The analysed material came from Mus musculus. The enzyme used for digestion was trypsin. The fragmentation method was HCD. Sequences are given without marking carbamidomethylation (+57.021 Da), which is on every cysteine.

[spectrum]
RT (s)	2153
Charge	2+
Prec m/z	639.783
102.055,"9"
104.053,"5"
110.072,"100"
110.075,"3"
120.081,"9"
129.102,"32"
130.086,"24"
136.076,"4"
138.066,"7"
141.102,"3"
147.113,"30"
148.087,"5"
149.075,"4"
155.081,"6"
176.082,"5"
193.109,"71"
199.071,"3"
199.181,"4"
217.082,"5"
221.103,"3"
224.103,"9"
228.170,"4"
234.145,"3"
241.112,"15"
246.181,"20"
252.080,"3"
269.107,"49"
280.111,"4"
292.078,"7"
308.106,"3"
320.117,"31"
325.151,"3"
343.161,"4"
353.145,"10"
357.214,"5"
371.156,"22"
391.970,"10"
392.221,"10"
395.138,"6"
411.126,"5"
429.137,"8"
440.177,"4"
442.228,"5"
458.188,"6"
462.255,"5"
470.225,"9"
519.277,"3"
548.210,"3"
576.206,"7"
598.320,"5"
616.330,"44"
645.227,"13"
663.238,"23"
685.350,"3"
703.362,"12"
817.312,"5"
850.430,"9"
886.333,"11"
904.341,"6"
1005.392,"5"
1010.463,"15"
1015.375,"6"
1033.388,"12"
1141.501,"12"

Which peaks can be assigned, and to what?
* 147.113 = y1 +K
* 246.181 = y2 +V
* 462.255 = y4 +SE
* 519.277 = y5 +G
* 616.330 = y6 +P
* 703.362 = y7 +S
* 850.430 = y8 +F
* 1010.463 = y9 +C
* 1141.501 = y10 +M
* 269.107 = b2 +HM
* 429.137 = b3 +C
* 576.206 = b4 +F
* 663.238 = b5 +S
* 817.312 = b7 +PG
* 904.341 = b8 +S
* 1033.388 = b9 +E
* 129.102 = y1-H2O
* 130.086 = y1-NH3
* 228.170 = y2-H2O
* 357.214 = y3-H2O
* 598.320 = y6-H2O
* 685.350 = y7-H2O
* 411.126 = b3-H2O
* 645.227 = b5-H2O
* 886.333 = b8-H2O
* 1015.375 = b9-H2O
* 241.112 = a2
* 548.210 = a4
* 1005.392 = a9
* 155.081 = int PG
* 199.071 = int SE-H2O
* 217.082 = int SE
* 280.111 = int CF-CO
* 292.078 = int MC
* 308.106 = int CF
* 371.156 = int PGSE
* 395.138 = int CFS
* 470.225 = int PGSEV
* 102.055 = imm. E
* 104.053 = imm. M
* 110.072 = imm. H
* 120.081 = imm. F

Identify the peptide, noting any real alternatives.
HMCFSPGSEVK [secure, 99%]

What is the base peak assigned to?
For m/z 110.072, the assignment is imm. H: the immonium ion of histidine.

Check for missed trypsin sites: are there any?
Count: 0.

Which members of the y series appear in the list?
y1, y2, y4, y5, y6, y7, y8, y9 and y10.

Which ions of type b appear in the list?
b2, b3, b4, b5, b7, b8 and b9.